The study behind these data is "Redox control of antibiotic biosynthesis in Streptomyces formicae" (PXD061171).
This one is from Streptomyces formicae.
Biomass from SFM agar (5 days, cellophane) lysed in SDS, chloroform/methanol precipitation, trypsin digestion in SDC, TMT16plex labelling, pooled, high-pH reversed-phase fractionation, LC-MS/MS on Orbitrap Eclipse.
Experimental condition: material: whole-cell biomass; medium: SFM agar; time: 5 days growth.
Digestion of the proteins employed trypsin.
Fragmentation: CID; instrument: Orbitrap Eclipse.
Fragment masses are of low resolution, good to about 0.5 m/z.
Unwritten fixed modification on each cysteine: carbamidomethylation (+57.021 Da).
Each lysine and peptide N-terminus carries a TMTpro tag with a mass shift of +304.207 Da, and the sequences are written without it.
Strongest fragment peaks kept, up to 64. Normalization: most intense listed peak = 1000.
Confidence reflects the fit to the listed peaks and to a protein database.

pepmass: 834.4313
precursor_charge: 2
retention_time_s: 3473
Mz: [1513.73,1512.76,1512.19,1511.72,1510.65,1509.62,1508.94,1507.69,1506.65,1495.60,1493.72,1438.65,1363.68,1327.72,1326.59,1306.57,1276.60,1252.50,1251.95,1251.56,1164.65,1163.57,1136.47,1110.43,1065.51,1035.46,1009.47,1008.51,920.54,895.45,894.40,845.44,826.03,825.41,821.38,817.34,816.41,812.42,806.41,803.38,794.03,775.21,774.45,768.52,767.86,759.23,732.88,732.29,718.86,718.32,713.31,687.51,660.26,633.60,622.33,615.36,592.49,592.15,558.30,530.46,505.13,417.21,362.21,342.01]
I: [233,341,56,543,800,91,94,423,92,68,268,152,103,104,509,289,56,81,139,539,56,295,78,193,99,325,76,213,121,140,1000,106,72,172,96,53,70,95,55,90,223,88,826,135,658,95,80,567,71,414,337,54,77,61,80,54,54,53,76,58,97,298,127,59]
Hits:
1. GPVTDAYGADLER (confident)
Formula: C66[13C]7H115N17[15N]2O25 | Calculated mass: 1666.8487 Da | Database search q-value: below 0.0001 | Neutral mass: 1666.848 Da | Stretches of unproven order: P2-V3, L11-E12
Ion assignments: y8 at 894.40, b5 at 774.45, b10 at 1251.56, y3 at 417.21, y12 at 1306.57, b12 at 1493.72, b7 at 1008.51, y10 at 1110.43, p-H2O(2+) at 825.41, y8 isotope at 895.45, b1 at 362.21, b6 at 845.44, b8 at 1065.51, y9(2+) at 505.13, b9 at 1136.47, y6 at 660.26, b3 at 558.30, a3 at 530.46, y7-NH3 at 806.41